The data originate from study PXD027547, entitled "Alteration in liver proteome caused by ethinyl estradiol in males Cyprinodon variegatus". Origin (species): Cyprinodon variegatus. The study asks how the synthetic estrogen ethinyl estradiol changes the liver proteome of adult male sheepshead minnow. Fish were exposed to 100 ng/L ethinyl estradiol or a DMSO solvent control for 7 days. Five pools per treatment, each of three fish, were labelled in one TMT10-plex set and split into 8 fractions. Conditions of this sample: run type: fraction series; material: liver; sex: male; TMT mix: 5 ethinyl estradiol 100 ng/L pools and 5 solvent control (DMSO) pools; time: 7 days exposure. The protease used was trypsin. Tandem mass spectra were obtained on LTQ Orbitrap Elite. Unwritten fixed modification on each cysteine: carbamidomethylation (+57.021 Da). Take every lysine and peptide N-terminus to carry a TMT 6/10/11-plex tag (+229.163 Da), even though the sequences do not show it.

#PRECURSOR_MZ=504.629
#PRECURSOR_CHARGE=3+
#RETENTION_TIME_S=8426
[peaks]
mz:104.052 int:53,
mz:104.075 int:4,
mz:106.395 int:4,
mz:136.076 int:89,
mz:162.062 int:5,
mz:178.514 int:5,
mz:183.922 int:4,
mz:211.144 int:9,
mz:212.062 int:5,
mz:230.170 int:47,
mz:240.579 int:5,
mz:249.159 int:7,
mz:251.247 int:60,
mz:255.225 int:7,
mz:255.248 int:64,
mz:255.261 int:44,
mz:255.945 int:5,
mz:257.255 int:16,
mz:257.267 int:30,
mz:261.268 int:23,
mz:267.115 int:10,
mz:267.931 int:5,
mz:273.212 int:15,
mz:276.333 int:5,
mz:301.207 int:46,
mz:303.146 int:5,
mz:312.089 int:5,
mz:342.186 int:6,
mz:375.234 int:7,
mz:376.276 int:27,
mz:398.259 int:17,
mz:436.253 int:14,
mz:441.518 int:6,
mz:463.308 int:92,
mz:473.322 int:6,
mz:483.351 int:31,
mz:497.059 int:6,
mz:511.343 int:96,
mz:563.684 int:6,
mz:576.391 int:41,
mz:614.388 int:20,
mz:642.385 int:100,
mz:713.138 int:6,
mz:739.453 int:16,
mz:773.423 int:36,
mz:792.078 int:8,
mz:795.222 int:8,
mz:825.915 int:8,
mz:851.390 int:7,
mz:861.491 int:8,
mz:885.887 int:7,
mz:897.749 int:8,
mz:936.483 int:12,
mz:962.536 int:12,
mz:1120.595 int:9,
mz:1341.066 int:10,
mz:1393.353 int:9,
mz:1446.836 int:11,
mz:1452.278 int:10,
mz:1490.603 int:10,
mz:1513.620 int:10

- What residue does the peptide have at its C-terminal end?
  Lysine (K)

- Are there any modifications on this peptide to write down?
  No.

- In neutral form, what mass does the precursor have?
  In daltons, 1510.865, from (m/z − 1.00728) × 3.

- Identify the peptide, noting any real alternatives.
  APLMMYISK
Probability correct: 0.99
Also possible: none found

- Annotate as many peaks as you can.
  - 104.052: imm(M)
- 136.076: imm(Y)
- 211.144: internal PL
- 230.170: whole tag
- 273.212: a1
- 301.207: b1
- 342.186: internal PLM
- 376.276: y1
- 398.259: b2
- 463.308: y2
- 483.351: a3
- 511.343: b3
- 576.391: y3
- 614.388: a4
- 642.385: b4
- 739.453: y4
- 773.423: b5
- 936.483: b6

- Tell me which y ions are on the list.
  y1, y2, y3 and y4.